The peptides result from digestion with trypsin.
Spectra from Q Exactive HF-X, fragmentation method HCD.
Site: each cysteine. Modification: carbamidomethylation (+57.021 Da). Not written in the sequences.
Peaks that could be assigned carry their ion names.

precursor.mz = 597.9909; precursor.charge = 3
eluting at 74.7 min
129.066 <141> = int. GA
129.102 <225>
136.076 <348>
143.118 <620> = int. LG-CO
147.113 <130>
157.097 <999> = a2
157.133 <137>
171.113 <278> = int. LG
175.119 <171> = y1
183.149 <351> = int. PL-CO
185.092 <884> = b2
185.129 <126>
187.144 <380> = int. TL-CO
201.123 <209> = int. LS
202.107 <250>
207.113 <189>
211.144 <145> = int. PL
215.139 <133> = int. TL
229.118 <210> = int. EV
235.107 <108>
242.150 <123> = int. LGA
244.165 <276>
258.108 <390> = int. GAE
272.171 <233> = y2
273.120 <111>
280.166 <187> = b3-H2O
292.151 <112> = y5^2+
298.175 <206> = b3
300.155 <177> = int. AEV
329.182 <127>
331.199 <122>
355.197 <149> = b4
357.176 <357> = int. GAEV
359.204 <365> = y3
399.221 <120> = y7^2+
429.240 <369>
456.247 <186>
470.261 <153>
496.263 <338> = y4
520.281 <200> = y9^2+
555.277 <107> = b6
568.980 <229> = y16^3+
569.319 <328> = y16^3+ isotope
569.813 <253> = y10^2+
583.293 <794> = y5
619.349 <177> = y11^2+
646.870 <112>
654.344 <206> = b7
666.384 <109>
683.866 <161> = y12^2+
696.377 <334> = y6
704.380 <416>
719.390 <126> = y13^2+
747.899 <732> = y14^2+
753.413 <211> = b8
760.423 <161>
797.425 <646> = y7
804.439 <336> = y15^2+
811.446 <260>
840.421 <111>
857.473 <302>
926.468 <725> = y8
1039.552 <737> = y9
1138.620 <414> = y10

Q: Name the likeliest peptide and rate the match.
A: SPLGAEVVLETLSHSPR - confident, 99%